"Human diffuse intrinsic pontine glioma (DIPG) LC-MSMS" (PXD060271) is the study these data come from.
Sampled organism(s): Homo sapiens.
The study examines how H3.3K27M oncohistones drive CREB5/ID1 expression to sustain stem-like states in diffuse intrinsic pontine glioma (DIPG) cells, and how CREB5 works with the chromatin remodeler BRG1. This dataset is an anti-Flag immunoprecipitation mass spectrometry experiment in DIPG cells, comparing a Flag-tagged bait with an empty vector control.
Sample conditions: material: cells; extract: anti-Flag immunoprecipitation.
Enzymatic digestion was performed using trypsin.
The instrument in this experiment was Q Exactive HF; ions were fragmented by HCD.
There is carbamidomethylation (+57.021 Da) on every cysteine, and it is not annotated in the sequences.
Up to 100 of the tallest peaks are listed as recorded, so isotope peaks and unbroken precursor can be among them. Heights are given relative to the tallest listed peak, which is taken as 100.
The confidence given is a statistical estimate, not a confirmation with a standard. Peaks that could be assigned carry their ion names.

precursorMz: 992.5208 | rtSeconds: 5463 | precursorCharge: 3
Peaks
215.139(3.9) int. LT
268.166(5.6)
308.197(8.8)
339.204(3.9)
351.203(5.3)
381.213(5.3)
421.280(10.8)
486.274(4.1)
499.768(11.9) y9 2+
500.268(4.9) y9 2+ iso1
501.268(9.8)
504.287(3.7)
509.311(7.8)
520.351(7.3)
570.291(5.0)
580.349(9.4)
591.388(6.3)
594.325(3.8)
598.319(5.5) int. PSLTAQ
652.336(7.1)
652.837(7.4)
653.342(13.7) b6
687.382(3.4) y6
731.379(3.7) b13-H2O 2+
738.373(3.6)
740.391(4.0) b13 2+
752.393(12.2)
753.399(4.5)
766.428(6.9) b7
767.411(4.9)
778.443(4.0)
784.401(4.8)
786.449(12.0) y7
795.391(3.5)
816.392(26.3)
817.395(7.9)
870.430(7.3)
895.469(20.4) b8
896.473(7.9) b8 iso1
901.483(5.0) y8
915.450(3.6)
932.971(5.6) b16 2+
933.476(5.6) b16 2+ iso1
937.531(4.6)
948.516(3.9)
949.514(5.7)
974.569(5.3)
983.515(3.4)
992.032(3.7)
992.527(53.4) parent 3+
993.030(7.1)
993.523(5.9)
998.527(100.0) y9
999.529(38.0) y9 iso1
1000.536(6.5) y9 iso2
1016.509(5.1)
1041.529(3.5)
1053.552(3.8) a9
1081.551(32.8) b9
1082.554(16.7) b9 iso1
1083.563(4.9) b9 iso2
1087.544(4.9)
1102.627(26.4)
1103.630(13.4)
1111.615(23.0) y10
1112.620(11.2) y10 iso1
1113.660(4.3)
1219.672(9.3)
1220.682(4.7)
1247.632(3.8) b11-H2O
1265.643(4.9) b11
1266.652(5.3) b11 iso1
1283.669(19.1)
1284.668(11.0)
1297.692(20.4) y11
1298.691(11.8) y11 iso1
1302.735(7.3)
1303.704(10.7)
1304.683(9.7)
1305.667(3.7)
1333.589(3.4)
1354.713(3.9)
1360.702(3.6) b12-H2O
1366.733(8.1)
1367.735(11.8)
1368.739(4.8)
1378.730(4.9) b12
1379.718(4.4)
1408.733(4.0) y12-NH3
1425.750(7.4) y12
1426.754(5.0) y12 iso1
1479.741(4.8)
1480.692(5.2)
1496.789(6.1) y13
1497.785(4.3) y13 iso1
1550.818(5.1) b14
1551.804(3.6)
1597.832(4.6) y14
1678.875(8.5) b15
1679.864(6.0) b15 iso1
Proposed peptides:
1. LVMTHALEWPSLTAQWLPDVTRPEGK: confident
Calculated mass: 2974.5375 Da | Error: +1.0 ppm | Bond coverage: 14 of 25 | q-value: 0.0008 | Organism: Homo sapiens | Specificity: one end was not made by the enzyme | Order not shown by the fragments: L1-A6, P10-S11, T21-K26